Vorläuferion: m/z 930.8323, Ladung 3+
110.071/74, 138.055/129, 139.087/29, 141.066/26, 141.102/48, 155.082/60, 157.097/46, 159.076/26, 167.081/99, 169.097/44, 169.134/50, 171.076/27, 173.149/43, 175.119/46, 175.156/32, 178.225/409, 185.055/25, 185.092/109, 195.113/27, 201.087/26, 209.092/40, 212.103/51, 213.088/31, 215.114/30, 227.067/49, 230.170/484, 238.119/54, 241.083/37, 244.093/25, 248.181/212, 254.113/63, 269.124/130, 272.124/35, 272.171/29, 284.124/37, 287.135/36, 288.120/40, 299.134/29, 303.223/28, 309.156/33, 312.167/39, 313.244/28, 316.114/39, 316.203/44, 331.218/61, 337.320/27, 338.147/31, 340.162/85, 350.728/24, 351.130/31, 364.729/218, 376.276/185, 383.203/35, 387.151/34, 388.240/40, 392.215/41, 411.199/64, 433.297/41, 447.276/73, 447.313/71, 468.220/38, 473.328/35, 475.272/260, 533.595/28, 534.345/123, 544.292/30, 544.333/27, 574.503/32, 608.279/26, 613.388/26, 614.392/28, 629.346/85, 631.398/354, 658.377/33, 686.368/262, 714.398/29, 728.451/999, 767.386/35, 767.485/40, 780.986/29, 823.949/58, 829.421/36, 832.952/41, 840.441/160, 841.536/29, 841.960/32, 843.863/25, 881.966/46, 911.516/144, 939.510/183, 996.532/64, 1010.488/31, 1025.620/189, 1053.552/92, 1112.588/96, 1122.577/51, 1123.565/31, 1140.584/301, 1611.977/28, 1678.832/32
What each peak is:
- 141.066: int. AS-H2O
- 155.082: int. PG
- 157.097: int. GV
- 159.076: int. AS
- 167.081: int. SP-H2O
- 185.092: int. SP
- 195.113: int. PP
- 212.103: int. PGG
- 230.170: tag ion
- 254.113: int. SPS-H2O
- 269.124: int. GGPG
- 272.124: int. SPS
- 287.135: int. AGAS
- 299.134: int. GSPG
- 303.223: a(1)
- 309.156: int. PGGP
- 316.203: y(4)++
- 331.218: b(1)
- 340.162: int. PGGGA
- 364.729: y(5)++
- 376.276: y(1)
- 388.240: b(2)
- 411.199: int. PGGGAA
- 447.276: a(3)
- 447.313: y(2)
- 475.272: b(3)
- 534.345: y(3)
- 613.388: y(4)-H2O
- 629.346: b(5)
- 631.398: y(4)
- 658.377: a(6)
- 686.368: b(6)
- 728.451: y(5)
- 840.441: b(8)
- 841.536: y(6)
- 911.516: a(9)
- 939.510: b(9)
- 996.532: b(10)
- 1025.620: y(8)
- 1053.552: b(11)
- 1112.588: a(12)
- 1122.577: b(12)-H2O
- 1140.584: b(12)
- 1678.832: b(20)
Proposed sequence: (+229.16)-TGSPGGPGVGGSPGGGAAGASPSLPPSAK(+229.16)
ID confidence: very strong, 99%
PTMs: a TMT 6/10/11-plex tag on the N-terminus and a TMT 6/10/11-plex tag on K29
Elemental formula: C114[13C]8H198N32[15N]2O40
Precursor mass error: +1.3 ppm
Matched intensity: 68%
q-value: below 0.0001
Protein match: Cytoplasmic dynein 1 light intermediate chain 1 (Dync1li1, Q8R1Q8)
Location: 456-484
Measured neutral mass: 2789.475 Da

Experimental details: Species sampled: Mus musculus. Phosphoproteomic comparison of IRE1 knockout mouse embryonic fibroblasts with knockout cells re-expressing HA-tagged IRE1, grown in 25 mM glucose medium. Biological replicates of both genotypes were TMT-labelled, pooled and analysed in a single multiplexed run after phosphopeptide enrichment. Sample conditions: strain: mouse embryonic fibroblasts; material: cells; medium: 25 mM glucose medium; extract: Fe-NTA phosphopeptide enrichment; mixed genotypes: IRE1 knockout and IRE1 knockout with IRE1-HA re-expression. Proteins were cut into peptides with trypsin. Tandem mass spectra were obtained on Orbitrap Fusion Lumos by means of HCD fragmentation.